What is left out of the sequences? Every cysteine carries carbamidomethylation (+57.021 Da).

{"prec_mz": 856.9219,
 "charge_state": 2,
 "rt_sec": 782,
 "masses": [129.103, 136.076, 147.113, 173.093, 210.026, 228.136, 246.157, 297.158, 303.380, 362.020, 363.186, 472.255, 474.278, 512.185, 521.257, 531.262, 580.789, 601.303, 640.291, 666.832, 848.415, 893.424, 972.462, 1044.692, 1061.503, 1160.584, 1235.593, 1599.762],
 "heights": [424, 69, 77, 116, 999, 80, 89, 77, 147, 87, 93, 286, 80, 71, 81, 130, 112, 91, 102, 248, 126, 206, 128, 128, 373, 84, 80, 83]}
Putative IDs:
#1 KGEYTLQGSVEGTSEK (strong, 90%)
Modified residues: none | Precursor error: +1.6 ppm | Bond coverage: 5 of 15 | Measured neutral mass: 1711.829 Da
Annotated peaks: y1 147.113, y3 363.186, y5 521.257, y9 893.424, y12 1235.593, y1-H2O 129.103, b3-H2O 297.158, b13-H2O^2 666.832, parent-NH3^2 848.415, imm. Y 136.076

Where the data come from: Proteolysis: trypsin. Tandem mass spectra were obtained on Q Exactive HF by means of HCD fragmentation.